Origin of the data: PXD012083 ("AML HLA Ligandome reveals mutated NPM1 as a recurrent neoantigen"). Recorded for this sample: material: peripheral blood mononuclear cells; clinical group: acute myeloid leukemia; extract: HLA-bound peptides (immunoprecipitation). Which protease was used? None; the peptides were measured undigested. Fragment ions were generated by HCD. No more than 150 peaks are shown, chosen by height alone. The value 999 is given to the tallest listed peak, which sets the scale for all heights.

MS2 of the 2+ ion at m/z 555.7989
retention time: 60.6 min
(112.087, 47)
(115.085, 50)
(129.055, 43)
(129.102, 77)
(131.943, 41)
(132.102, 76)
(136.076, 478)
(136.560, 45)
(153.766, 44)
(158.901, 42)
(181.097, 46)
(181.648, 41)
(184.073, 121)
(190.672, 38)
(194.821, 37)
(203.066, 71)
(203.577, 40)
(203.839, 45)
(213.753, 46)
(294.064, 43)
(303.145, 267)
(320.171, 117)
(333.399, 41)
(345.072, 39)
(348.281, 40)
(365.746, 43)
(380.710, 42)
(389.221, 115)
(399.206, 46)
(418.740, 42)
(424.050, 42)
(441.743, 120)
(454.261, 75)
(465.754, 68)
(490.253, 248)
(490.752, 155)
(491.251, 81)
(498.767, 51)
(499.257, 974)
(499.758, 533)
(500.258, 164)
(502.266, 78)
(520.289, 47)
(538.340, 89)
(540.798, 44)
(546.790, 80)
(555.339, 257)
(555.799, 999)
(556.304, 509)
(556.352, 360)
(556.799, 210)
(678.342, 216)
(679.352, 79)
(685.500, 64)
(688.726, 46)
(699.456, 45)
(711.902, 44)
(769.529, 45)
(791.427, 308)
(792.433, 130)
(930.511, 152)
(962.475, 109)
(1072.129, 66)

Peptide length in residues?
It contains 9 residues.

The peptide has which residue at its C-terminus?
The residue is leucine or isoleucine (L/I).

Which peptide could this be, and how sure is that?
YRLSTRSDL [0.99]

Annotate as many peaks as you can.
112.09 Imm-R-NH3 | 132.10 y1 | 136.08 Imm-Y | 203.07 SD internal | 303.15 b2-NH3 | 320.17 b2 | 380.71 b6-NH3^2 | 389.22 b6^2 | 465.75 y8-NH3^2 | 490.25 y4 | 491.25 y4+i | 520.29 b4 | 546.79 parent-H2O^2 | 555.80 parent^2 | 556.30 parent^2+i | 678.34 y6 | 679.35 y6+i | 791.43 y7 | 792.43 y7+i | 930.51 y8-NH3 | 962.48 b8-NH3

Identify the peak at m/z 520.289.
What appears at m/z 520.289 is b4, namely the first 4 residues (YRLS), charge 1+.

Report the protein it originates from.
Sorting nexin-18 (SNX18, Q96RF0), residues 193 to 201.